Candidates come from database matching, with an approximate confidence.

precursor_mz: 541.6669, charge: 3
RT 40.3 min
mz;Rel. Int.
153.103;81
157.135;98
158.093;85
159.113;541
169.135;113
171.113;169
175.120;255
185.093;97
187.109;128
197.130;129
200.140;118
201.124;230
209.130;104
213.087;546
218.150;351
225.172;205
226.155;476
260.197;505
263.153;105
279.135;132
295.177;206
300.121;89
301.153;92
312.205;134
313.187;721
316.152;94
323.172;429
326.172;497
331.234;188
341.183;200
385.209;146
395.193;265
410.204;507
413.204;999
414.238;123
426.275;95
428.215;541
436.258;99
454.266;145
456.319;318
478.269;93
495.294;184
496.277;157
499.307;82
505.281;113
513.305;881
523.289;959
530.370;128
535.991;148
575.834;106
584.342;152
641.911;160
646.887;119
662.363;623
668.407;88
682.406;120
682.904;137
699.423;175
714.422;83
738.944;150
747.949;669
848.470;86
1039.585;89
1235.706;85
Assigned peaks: 200.140 (y2-H2O), 201.124 (y2-NH3), 209.130 (b2-NH3), 218.150 (y2), 226.155 (b2), 300.121 (int SDP), 313.187 (a3), 316.152 (int DLS), 323.172 (b3-H2O), 326.172 (int PDL), 331.234 (y3), 341.183 (b3), 413.204 (int PDLS), 426.275 (a4), 436.258 (b4-H2O), 454.266 (b4), 523.289 (b5-H2O), 530.370 (y5), 535.991 (parent-NH3³⁺), 641.911 (y12²⁺), 646.887 (b12²⁺), 699.423 (y13²⁺), 738.944 (b14²⁺), 747.949 (y14²⁺)
Suggested sequence: KPDLSDPVLKAKLAK (99%)
Monoisotopic mass: 1621.9767 Da
Precursor mass error: +1.3 ppm
Intensity explained: 46%
Bond coverage: 8 of 14
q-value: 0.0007
From protein: Cytochrome b6-f complex subunit 4 (petD, P23230)

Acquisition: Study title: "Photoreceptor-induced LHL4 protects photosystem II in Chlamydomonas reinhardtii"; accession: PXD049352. The sample analysed here came from Chlamydomonas reinhardtii. The sample was digested using trypsin. Instrument: Orbitrap Exploris 480.